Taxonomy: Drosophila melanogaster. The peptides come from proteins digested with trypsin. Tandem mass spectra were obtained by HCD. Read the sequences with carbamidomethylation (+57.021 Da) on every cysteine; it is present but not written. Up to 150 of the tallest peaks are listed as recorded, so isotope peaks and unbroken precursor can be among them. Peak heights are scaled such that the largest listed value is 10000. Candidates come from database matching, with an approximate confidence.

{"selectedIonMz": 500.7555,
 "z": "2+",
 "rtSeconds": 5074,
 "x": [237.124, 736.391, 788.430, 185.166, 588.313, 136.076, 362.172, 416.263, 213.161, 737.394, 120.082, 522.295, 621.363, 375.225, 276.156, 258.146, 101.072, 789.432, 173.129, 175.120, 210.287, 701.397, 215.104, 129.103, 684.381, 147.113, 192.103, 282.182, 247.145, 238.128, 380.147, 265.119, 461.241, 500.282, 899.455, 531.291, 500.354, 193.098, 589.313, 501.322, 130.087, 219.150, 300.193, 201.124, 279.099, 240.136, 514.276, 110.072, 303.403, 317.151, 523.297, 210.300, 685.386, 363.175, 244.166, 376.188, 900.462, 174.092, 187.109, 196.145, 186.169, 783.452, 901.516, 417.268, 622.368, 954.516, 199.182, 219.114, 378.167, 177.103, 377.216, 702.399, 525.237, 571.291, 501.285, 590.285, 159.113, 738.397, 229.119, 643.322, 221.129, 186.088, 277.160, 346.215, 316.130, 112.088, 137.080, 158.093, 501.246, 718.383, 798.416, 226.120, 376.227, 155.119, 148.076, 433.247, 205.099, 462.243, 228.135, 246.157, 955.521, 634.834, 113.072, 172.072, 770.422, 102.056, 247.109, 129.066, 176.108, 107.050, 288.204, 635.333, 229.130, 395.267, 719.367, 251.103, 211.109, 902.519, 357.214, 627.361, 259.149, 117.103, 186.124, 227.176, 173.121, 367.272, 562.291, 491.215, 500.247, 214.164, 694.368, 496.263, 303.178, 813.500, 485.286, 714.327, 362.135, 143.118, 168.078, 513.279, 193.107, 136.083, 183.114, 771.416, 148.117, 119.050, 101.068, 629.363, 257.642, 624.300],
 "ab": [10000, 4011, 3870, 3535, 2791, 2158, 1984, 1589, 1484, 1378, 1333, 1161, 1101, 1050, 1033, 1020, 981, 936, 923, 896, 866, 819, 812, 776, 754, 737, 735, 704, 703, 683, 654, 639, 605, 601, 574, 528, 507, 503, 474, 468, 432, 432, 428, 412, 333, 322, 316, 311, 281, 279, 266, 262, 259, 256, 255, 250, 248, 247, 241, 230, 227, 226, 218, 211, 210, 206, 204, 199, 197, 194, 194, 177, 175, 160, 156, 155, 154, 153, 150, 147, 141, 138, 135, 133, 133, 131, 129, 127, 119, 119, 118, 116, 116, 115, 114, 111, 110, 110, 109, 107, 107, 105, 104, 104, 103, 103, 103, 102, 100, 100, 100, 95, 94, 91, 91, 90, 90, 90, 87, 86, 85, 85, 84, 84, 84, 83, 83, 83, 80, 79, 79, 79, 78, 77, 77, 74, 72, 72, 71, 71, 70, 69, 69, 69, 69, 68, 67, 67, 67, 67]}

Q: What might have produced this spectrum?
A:
1. TYDVFVEK [very strong]

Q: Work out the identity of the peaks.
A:
102.056	imm(E)
120.082	imm(F)
129.103	y_1-H2O
130.087	y_1-NH3
136.076	imm(Y)
137.080	imm(Y) M+1
147.113	y_1
148.117	y_1 M+1
187.109	internal DV-CO
201.124	internal VE-CO
211.109	internal VE-H2O
215.104	internal DV
219.150	internal VF-CO
229.119	internal VE
237.124	a_2
238.128	a_2 M+1
247.109	b_2-H2O
247.145	internal VF
251.103	internal YD-CO
258.146	y_2-H2O
259.149	y_2-H2O M+1
265.119	b_2
276.156	y_2
277.160	y_2 M+1
279.099	internal YD
346.215	internal VFV
357.214	y_3-H2O
362.135	b_3-H2O
362.172	internal DVF
363.175	internal DVF M+1
375.225	y_3
376.188	internal FVE
376.227	y_3 M+1
378.167	internal YDV
380.147	b_3
461.241	internal DVFV
462.243	internal DVFV M+1
522.295	y_4
523.297	y_4 M+1
525.237	internal YDVF
621.363	y_5
622.368	y_5 M+1
718.383	y_6-H2O
719.367	y_6-NH3
736.391	y_6
737.394	y_6 M+1
738.397	y_6 M+2
899.455	y_7
900.462	y_7 M+1

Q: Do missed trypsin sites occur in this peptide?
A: Missed sites: 0.

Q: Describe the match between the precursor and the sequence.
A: Theoretical m/z 500.7529; mass error +5.1 ppm.